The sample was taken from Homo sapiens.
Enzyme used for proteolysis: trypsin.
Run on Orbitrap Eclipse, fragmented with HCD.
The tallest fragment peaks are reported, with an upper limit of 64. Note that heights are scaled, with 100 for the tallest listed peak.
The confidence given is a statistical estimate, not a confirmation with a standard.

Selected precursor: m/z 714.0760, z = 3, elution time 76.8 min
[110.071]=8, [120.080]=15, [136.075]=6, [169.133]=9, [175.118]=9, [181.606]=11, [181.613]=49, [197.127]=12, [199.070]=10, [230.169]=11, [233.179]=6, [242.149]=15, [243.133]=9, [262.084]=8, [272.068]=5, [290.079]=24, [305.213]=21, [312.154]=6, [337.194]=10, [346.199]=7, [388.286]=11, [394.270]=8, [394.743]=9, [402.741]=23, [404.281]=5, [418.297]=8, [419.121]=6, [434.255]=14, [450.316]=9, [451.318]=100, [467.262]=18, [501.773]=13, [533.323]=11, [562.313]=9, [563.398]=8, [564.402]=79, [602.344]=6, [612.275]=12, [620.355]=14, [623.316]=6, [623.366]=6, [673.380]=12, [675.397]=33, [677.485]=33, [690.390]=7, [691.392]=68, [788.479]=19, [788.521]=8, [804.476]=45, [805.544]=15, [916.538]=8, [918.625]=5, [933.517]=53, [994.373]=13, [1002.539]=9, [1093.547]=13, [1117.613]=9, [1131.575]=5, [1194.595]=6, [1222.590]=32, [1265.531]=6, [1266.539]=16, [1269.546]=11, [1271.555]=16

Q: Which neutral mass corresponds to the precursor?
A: First m/z − 1.00728, then × 3: 2139.206 Da.

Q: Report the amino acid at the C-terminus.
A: Lysine, i.e. K.

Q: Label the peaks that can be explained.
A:
y1+ 451.318
y2+ 564.402
y3+ 677.485
y4+ 805.544
y5+ 918.625
b1+ 434.255
b2+ 533.323
b3+ 620.355
b4+ 691.392
b5+ 804.476
b6+ 933.517
b7+ 1093.547
b8+ 1222.590
y4-NH3+ 788.521
b3-H2O+ 602.344
b4-H2O+ 673.380
a8+ 1194.595
int(IQ) 242.149
int(LE) 243.133
int(EC[Carbamidomethyl]-CO) 262.084
int(EC[Carbamidomethyl]-H2O) 272.068
int(EC[Carbamidomethyl]) 290.079
int(EC[Carbamidomethyl]E) 419.121
intact tag 305.213

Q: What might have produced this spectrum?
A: [TMTpro]-EVSALEC[Carbamidomethyl]EIQLLK[TMTpro]
Conf.: confident

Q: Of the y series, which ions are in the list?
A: y1, y2, y3, y4 and y5.

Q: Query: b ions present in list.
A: b1, b2, b3, b4, b5, b6, b7 and b8.

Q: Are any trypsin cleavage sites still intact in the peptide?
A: The peptide contains none.